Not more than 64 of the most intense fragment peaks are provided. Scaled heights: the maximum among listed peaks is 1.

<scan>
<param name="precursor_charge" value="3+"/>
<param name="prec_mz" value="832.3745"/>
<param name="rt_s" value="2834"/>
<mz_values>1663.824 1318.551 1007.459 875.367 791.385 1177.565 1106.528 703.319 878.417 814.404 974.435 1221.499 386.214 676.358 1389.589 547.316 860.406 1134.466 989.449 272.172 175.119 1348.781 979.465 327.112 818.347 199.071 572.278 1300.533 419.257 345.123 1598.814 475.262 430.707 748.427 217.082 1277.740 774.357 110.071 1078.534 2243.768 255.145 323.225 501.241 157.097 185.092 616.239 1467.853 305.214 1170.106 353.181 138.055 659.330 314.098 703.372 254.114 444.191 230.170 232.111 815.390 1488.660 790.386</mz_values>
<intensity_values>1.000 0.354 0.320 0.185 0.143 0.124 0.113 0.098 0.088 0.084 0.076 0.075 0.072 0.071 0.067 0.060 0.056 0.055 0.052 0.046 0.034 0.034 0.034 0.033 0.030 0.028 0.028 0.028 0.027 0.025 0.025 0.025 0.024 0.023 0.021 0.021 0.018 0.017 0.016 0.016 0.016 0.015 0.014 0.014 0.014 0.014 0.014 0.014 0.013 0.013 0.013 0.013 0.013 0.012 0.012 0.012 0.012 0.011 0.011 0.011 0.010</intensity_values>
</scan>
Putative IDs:
- [+304.2071]-NQEDSEVAPSC[+57.0215]VGDMADNPR, 0.99
Molecular formula: C93[13C]7H160N28[15N]2O40S2; Backbone bonds with an ion: 19 of 19; Measured neutral mass: 2494.102 Da; Residues the ladder does not order: none
Identified fragments:
  157.097 int. VG
  175.119 y1+
  185.092 int. PS
  199.071 int. SE-H2O
  217.082 int. SE
  255.145 y2-NH3+
  272.172 y2+
  305.214 intact tag
  327.112 int. PSC[+57.0215]-H2O
  345.123 int. PSC[+57.0215]
  386.214 y3+
  419.257 b1+
  444.191 int. PSC[+57.0215]V
  501.241 y4+
  547.316 b2+
  572.278 y5+
  616.239 int. PSC[+57.0215]VGD
  659.330 b3-NH3+
  676.358 b3+
  703.319 y6+
  774.357 b4-NH3+
  791.385 b4+
  818.347 y7+
  860.406 b5-H2O+
  875.367 y8+
  878.417 b5+
  974.435 y9+
  979.465 a6+
  989.449 b6-H2O+
  1007.459 b6+
  1078.534 a7+
  1106.528 b7+
  1134.466 y10+
  1177.565 b8+
  1221.499 y11+
  1300.533 y12-H2O+
  1318.551 y12+
  1389.589 y13+
  1488.660 y14+

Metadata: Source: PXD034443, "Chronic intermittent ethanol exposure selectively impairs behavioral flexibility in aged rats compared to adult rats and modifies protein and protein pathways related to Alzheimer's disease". The sample was taken from Rattus norvegicus. Sample details: material: hippocampus; time: young adult (8 weeks old at start); tmt mix: ethanol gavage and water gavage rats; fraction: 24. Cleaved with trypsin. MS/MS acquired on Q Exactive HF.